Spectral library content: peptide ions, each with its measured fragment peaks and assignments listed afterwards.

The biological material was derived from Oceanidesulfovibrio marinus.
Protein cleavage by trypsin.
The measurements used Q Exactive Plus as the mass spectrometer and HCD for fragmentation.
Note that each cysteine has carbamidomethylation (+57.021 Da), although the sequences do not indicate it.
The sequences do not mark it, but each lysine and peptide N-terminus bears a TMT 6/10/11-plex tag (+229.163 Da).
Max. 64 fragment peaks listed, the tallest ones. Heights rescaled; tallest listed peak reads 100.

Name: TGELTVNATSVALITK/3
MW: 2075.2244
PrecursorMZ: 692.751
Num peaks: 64
102.0552 5 immonium E
120.0807 8
155.0813 8
157.0969 5
158.0922 5
171.0764 5
173.0919 20
175.1188 14
183.0762 20
186.0869 7
201.0867 8
212.1028 13
214.1186 9
230.1699 24 whole tag
248.1805 25
258.1080 14
269.1241 8
272.1236 12
301.2068 8
311.1707 21
329.1801 5
336.7613 6
339.1656 7
350.7590 6
357.2046 6
376.2750 72 y1
406.7389 18
415.7441 12
448.8197 6
454.1923 21
472.7656 22
476.3197 5
477.3227 100 y2
480.2550 20
489.3590 5
490.3619 8
505.8613 5
508.2841 63
549.8028 13
558.8080 16
575.7999 6
584.3133 35
590.4066 57 y3
593.3188 26
630.3652 9 b4
642.8533 21
666.3352 23
667.3380 27
676.3654 5
703.4902 31 y4
713.4011 6 b5-18
731.4121 21 b5
774.5278 28 y5
779.4175 9
780.4222 13
830.4816 23 b6
911.4618 8
912.4622 14
944.5231 11 b7
1015.5616 12 b8
1026.4902 16
1027.4911 36
1183.5811 13
1185.6284 15 b10-18
Probability correct: 99%

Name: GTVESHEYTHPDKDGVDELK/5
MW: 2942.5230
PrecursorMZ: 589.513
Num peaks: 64
102.0552 12 immonium E
110.0714 85 immonium H
136.0755 27 immonium Y
175.1186 28
220.3415 29
230.1701 25 whole tag
248.1805 25
288.2022 12
312.1545 10
343.1883 10
345.2232 21
376.2748 100 y1
406.7266 12
407.2362 27
420.7222 12 b6^2
446.2430 19
448.2242 12
478.7475 16
485.2456 24 b7^2
485.3272 13
487.3075 19 b3
489.3585 42 y2
497.2824 63
514.5098 12
514.7620 13
523.8125 53
525.2988 49 y10^3
539.3391 22
546.5323 16
553.5306 11
553.7851 11
557.3339 70
558.3148 69
561.2961 11
566.7767 22 b8^2
568.9672 33
580.8400 12
582.2885 26
582.5406 25
583.0527 24
584.3190 11
584.6472 28
585.9072 13 parent-18^5
586.1083 13 parent-17^5
586.3118 17 parent-17^5 13C
598.4107 26
608.0515 11
608.2935 39 b9-18^2
614.5498 21
614.7957 17
616.3490 32 b4
617.3015 21 b9^2
618.4017 30 y3
622.8434 17
636.8434 34
671.8337 21
681.4055 14 y8^2
685.8299 17 b10^2
702.0382 17 y14^3
703.3797 19 b5
706.3150 12
733.4282 37 y4
776.0491 14 b17^3
787.4442 38 y10^2
Probability correct: 99%

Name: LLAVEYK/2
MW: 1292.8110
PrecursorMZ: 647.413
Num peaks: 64
120.0809 17
133.0429 10
136.0755 15 immonium Y
157.1332 6
159.0761 17
173.1494 5
175.1188 12
175.1559 5
176.1594 7
185.1282 7
187.0711 26
230.1699 76 whole tag
241.1178 10
248.1802 5
253.1177 8
258.1443 69
271.1286 6
279.1334 41
286.1392 100
315.2586 16 a1
319.1722 5
324.1195 7
343.2535 35 b1
357.1766 4
376.2748 26 y1
377.2400 4
388.1867 4
399.2230 28
416.1819 5
456.3373 20 b2
470.2595 4
527.3743 17 b3
537.2687 4
539.3384 16 y2
571.3629 11
590.3240 16
593.3463 17
626.4431 10 b4
634.3301 89
637.9004 5
638.8881 4
642.0364 4
668.3105 5
668.3820 14 y3
674.3699 6
700.4556 15
722.4361 12
739.3450 11
746.4136 4
749.3564 4
755.4856 10 b5
767.4522 9 y4
806.3781 24
810.3843 15
838.4857 15 y5
877.4155 34
942.4195 8
951.5694 16 y6
970.4149 10
990.5005 14
1064.6545 5
1134.6747 6
1135.6876 18
1136.6881 19
Probability correct: 99%

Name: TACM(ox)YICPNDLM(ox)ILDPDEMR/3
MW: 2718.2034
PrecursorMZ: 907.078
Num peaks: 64
133.0430 21 immonium C(cam)
136.0756 38 immonium Y
175.1188 15 y1
180.1018 5
198.0760 7
212.1027 11 internal-PN
230.1697 9 whole tag
233.1315 7 internal-LM(ox)-28
261.1264 9 internal-LM(ox)
306.1588 15 y2
309.6590 22
327.1293 55 internal-PND
329.2379 6
355.1636 15
361.1378 4
374.2104 5 internal-LM(ox)I
376.1541 4 internal-DLM(ox)
395.1920 5
402.2539 5 b2
412.2181 8
422.6978 9
435.2018 16 y3
436.6958 10
440.2136 13 internal-PNDL
487.1599 29 internal-CPND
493.2377 6
523.2499 4
529.3181 4
562.2849 10 b3
587.2482 14 internal-PNDLM(ox)
599.2781 17
600.2342 4
647.2814 100 y5
663.2763 25
693.3240 5
709.3206 27 b4
714.3059 4
736.8147 4
747.2810 4
762.3081 23 y6
778.3022 7
787.8640 4 y13^2
808.3799 6 b5-64
827.3884 4
844.3870 4 a5
856.3881 9
872.3841 31 b5
875.3917 20 y7
885.4684 32
891.3870 6
921.4695 10 b6-64
957.4732 5 a6
969.4706 9
985.4681 44 b6
988.4766 16 y8
1004.4723 4
1054.4948 4
1071.5149 8 y9-64
1081.4990 9 b7-64
1117.4974 6 y9-18
1129.5016 9
1135.5101 10 y9
1145.4983 42 b7
1510.7233 4 y13-64
Probability correct: 99%

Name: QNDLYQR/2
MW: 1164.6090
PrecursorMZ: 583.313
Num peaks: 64
101.0713 7 immonium Q
110.0716 9
112.0871 10 immonium R-17
116.0709 3
136.0756 25 immonium Y
145.8201 3
145.8306 5
157.1080 3 y1-18
158.0922 9 y1-17
175.1189 100 y1
175.1276 4
176.1592 7
181.1082 4
209.1031 26
220.9356 14
230.1700 24 whole tag
232.1402 11
248.1806 5
262.1295 7
268.1402 7
269.1241 7
276.1653 4
280.1395 5
286.1507 15 y2-17
292.1286 4 internal-YQ
303.1776 4 y2
304.1613 3
330.2339 6 a1
358.2287 12 b1
393.2236 3
409.1814 7
426.2082 3
432.1883 5
449.2141 5 y3-17
466.2397 4 y3
472.2717 4 b2
519.2376 4
523.2626 7
529.8111 14
542.8008 7
548.2576 5
550.7687 3
550.8138 3
551.2704 10
551.3193 16
551.8166 20
561.8113 8
562.3151 9
565.2839 5
566.2675 24
574.3096 7 parent-18^2
574.7999 25 parent-17^2
579.3243 52 y4
586.2936 3
587.2979 65 b3
700.3820 31 b4
808.3976 7 y6
863.4448 18 b5
933.5219 3
936.4565 4
963.5102 4 a6
991.5068 8 b6
1007.4919 21
1008.4873 27
Probability correct: 99%